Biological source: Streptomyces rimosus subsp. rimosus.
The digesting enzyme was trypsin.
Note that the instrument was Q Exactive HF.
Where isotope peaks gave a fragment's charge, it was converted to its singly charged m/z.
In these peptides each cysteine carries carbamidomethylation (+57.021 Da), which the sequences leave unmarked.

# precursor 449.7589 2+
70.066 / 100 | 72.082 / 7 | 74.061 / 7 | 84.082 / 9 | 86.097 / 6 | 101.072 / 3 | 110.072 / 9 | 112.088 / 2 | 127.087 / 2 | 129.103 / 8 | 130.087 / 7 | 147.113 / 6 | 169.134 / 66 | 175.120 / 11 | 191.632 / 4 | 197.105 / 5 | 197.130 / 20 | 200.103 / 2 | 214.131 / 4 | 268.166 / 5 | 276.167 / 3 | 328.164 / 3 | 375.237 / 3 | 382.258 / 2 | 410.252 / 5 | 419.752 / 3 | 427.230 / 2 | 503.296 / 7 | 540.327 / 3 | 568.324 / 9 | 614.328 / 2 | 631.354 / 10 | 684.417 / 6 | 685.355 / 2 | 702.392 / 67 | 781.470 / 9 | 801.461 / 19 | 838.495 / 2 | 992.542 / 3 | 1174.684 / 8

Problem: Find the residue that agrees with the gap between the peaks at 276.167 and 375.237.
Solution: Taking the difference yields 99.070, in agreement with valine (V), residue mass 99.068.

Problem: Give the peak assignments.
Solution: {"immonium P": 70.066, "y6": 702.392, "a2": 169.134, "b2": 197.130, "y7": 801.461, "y1": 175.120, "y5": 631.354, "immonium T": 74.061, "y4": 503.296, "immonium V": 72.082, "b3": 268.166, "int(AQQ)": 328.164, "y3": 375.237, "immonium Q": 101.072, "y2": 276.167, "int(AQ)": 200.103, "y5-NH3": 614.328, "immonium R-NH3": 112.088, "int(VAQQ)": 427.230}

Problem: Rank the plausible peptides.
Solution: PVAQQVTR
Certainty: confident

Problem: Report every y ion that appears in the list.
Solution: y1, y2, y3, y4, y5, y6 and y7.

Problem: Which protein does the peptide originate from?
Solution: Coproporphyrinogen III oxidase (hemY1, A0ABY3YW87), residues 414 to 421.

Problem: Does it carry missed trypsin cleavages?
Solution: No, none.

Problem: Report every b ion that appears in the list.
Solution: b2 and b3.